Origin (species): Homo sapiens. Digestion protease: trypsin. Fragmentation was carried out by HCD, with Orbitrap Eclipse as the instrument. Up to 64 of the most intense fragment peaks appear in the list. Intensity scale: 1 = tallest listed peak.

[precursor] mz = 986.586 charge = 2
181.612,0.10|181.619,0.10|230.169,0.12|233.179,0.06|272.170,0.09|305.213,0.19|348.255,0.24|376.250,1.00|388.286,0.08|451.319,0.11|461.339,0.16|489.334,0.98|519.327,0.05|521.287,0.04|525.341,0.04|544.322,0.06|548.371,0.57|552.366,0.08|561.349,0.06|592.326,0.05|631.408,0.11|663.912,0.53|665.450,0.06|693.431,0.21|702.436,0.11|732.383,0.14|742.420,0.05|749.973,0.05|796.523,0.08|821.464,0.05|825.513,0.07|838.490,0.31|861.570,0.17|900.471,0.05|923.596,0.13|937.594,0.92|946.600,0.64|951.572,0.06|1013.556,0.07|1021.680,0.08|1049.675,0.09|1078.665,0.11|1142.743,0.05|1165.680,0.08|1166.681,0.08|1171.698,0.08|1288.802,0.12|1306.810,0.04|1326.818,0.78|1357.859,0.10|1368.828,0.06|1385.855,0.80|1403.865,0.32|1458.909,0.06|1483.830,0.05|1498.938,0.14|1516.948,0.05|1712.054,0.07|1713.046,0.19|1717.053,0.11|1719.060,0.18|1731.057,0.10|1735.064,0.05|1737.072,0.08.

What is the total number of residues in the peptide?
It contains 12 residues.

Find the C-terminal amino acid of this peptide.
Lysine, i.e. K.

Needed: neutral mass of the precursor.
1971.157 Da, from (m/z − 1.00728) × 2.

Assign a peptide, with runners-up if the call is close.
1. [TMTpro]-ALPPLPRPPT[Phospho]PK[TMTpro] (99%)

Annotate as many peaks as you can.
451.319: y1; 548.371: y2; 1483.830: y10; 742.420: y10^2; 376.250: b1; 489.334: b2; 796.523: b5; 1049.675: b7; 525.341: b7^2; 631.408: y3-H3PO4; 825.513: y5-H3PO4; 1078.665: y7-H3PO4; 1288.802: y9-H3PO4; 1385.855: y10-H3PO4; 693.431: y10-H3PO4^2; 1498.938: y11-H3PO4; 749.973: y11-H3PO4^2; 1326.818: b10-H3PO4; 663.912: b10-H3PO4^2; 348.255: a1; 461.339: a2; 1021.680: a7; 937.594: prec-H3PO4^2; 561.349: internal-PPLPR; 305.213: whole tag

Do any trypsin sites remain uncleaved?
No missed cleavages.

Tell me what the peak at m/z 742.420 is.
m/z 742.420 represents y10^2, namely the last 10 residues (PPLPRPPTPK), charge 2+.